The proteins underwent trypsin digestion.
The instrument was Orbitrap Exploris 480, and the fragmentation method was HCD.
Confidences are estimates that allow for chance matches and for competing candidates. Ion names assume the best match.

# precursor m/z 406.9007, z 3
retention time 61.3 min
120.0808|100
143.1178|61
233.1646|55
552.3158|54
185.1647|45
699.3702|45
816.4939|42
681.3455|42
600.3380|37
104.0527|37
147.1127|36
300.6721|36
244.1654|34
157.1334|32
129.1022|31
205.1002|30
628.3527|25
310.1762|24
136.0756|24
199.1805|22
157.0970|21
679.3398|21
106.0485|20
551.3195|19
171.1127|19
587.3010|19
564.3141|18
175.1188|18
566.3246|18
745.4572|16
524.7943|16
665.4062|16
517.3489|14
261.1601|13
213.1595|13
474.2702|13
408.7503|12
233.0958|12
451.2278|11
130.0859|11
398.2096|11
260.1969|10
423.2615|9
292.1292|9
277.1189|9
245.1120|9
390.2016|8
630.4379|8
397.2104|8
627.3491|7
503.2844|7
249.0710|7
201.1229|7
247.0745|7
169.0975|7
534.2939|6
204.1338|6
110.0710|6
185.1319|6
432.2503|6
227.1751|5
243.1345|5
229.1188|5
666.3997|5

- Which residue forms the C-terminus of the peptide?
  Arginine, i.e. R.

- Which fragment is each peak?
  175.1188 is y1 | 517.3489 is y4 | 745.4572 is y6 | 816.4939 is y7 | 408.7503 is y7++ | 474.2702 is y8++ | 524.7943 is y9++ | 171.1127 is b2 | 143.1178 is a2 | 244.1654 is a3 | 104.0527 is immonium M

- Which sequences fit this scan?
  AVTMADITKLR, probability 99%

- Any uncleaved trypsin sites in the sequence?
  1 skipped, after K9.

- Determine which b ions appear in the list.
  b2.